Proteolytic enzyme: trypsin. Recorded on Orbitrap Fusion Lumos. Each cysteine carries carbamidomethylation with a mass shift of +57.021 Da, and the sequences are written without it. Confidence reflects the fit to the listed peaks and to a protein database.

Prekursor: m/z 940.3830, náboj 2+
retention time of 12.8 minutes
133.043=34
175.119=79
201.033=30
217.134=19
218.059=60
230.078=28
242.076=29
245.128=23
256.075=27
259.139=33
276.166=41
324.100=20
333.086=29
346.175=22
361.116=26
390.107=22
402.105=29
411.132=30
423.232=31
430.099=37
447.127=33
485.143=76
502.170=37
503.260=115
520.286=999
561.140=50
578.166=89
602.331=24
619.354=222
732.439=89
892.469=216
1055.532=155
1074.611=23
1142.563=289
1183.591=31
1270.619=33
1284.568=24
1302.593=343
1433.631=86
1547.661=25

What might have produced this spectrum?
1. GCDNMCSYCIVPFTR (0.99)

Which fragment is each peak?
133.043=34 [immonium C(cam)]
175.119=79 [y1]
201.033=30 [n/a]
217.134=19 [int. PF-CO]
218.059=60 [b2]
230.078=28 [int. DN]
242.076=29 [n/a]
245.128=23 [int. PF]
256.075=27 [n/a]
259.139=33 [y2-NH3]
276.166=41 [y2]
324.100=20 [int. YC]
333.086=29 [b3]
346.175=22 [int. PFT]
361.116=26 [int. DNM]
390.107=22 [int. CDN]
402.105=29 [n/a]
411.132=30 [int. CSY]
423.232=31 [y3]
430.099=37 [b4-NH3]
447.127=33 [b4]
485.143=76 [n/a]
502.170=37 [n/a]
503.260=115 [y4-NH3]
520.286=999 [y4]
561.140=50 [b5-NH3]
578.166=89 [b5]
602.331=24 [y5-NH3]
619.354=222 [y5]
732.439=89 [y6]
892.469=216 [y7]
1055.532=155 [y8]
1074.611=23 [n/a]
1142.563=289 [y9]
1183.591=31 [n/a]
1270.619=33 [n/a]
1284.568=24 [n/a]
1302.593=343 [y10]
1433.631=86 [y11]
1547.661=25 [n/a]

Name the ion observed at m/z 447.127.
The ion b4 accounts for m/z 447.127: the first 4 residues (GCDN), charge 1+.